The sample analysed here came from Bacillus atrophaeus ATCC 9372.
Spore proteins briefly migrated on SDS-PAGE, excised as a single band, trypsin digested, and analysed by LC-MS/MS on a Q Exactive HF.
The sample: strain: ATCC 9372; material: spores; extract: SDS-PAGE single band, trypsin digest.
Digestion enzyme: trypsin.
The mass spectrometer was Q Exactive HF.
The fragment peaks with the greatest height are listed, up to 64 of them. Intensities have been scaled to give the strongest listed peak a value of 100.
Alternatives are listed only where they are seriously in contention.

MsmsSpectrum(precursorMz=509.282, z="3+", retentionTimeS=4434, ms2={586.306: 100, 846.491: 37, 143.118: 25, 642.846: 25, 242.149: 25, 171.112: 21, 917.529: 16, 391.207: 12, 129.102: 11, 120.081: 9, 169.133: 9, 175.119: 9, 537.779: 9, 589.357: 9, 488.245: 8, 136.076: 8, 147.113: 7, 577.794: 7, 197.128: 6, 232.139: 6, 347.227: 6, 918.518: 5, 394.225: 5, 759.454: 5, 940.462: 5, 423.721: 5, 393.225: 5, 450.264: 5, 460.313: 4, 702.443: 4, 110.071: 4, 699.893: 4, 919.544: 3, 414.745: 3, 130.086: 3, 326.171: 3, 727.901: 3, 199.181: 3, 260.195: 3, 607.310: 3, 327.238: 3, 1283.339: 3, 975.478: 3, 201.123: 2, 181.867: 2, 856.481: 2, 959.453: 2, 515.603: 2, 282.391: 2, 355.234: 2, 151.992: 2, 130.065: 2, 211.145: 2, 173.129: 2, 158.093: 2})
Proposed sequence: AGILPVEISEREGR 0.99
Monoisotopic mass: 1524.8260 Da | Bond coverage: 8 of 13 | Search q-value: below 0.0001 | Protein match: Isomerase (BATR1942_01800, A0ABN3Z5X2) | Protein positions: 102-115 | Taxon: Bacillus atrophaeus | Precursor neutral mass: 1524.824 Da
Ion assignments: 158.093 [y(1)-NH3], 169.133 [PV-CO internal], 173.129 [IS-CO internal], 175.119 [y(1)], 197.128 [PV internal], 201.123 [IS internal], 211.145 [LP internal], 232.139 [y(2)], 242.149 [b(3)], 326.171 [PVE internal], 327.238 [a(4)], 355.234 [b(4)], 423.721 [y(7)(2+)], 488.245 [y(8)(2+)], 537.779 [y(9)(2+)], 577.794 [y(10)-NH3(2+)], 586.306 [y(10)(2+)], 642.846 [y(11)(2+)], 727.901 [y(13)(2+)], 975.478 [y(8)]
Probably co-isolated: VASGIELSLK, 2+, precursor 508.80. Ions: 147.113 [y(1)], 171.112 [b(2)], 260.195 [y(2)], 347.227 [y(3)], 460.313 [y(4)], 589.357 [y(5)], 759.454 [y(7)], 846.491 [y(8)], 917.529 [y(9)]